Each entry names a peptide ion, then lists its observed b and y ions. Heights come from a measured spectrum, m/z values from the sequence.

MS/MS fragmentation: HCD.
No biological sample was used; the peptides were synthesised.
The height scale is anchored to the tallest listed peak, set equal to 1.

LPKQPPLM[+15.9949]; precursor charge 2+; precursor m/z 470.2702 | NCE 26
166.053 <0.23> [y1]
211.144 <0.04> [b2]
279.137 <0.02> [y2]
282.679 <0.01> [b5^2]
331.205 <0.02> [b6^2]
339.239 <0.03> [b3]
376.190 <0.05> [y3]
387.747 <0.03> [b7^2]
413.728 <1.00> [y7^2]
467.298 <0.12> [b4]
473.243 <0.23> [y4]
564.350 <0.04> [b5]
601.301 <0.03> [y5]
661.403 <0.03> [b6]
729.396 <0.11> [y6]
774.487 <0.10> [b7]
826.449 <0.16> [y7]

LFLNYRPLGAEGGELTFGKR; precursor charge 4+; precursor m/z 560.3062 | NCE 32
175.119 <0.21> [y1]
254.156 <0.08> [y4^2]
261.160 <0.82> [b2]
303.214 <0.02> [y2]
304.679 <0.15> [y5^2]
360.235 <0.35> [y3]
361.221 <0.25> [y6^2]
374.244 <0.04> [b3]
425.743 <0.07> [y7^2]
454.253 <0.10> [y8^2]
482.764 <0.31> [y9^2]
488.287 <0.03> [b4]
507.304 <0.55> [y4]
509.298 <0.03> [b8^2]
529.958 <0.05> [y15^3]
547.285 <0.21> [y10^2]
582.804 <0.08> [y11^2]
584.313 <0.18> [y16^3]
608.352 <1.00> [y5]
611.315 <0.15> [y12^2]
622.327 <0.35> [y17^3]
660.022 <0.90> [y18^3]
667.857 <0.02> [y13^2]
709.044 <0.16> [y19^3]
716.383 <0.12> [y14^2]
721.436 <0.53> [y6]
759.391 <0.05> [b14^2]
794.434 <0.11> [y15^2]
807.451 <0.04> [b6]
850.478 <0.14> [y7]
875.965 <0.28> [y16^2]
904.504 <0.02> [b7]
907.500 <0.19> [y8]
932.987 <0.58> [y17^2]
964.521 <0.51> [y9]
989.529 <0.07> [y18^2]
1032.549 <0.05> [b19^2]
1093.564 <0.12> [y10]
1164.601 <0.02> [y11]
1221.622 <0.05> [y12]

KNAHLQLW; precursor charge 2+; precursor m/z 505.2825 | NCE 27
205.097 <0.96> [y1]
243.145 <0.03> [b2]
282.666 <0.03> [b5^2]
314.182 <0.05> [b3]
318.181 <0.74> [y2]
346.696 <1.00> [b6^2]
403.238 <0.82> [b7^2]
446.240 <0.07> [y3]
451.241 <0.27> [b4]
559.324 <0.03> [y4]
564.325 <0.36> [b5]
692.384 <0.84> [b6]
696.383 <0.08> [y5]
767.420 <0.04> [y6]
805.468 <0.67> [b7]
881.463 <0.09> [y7]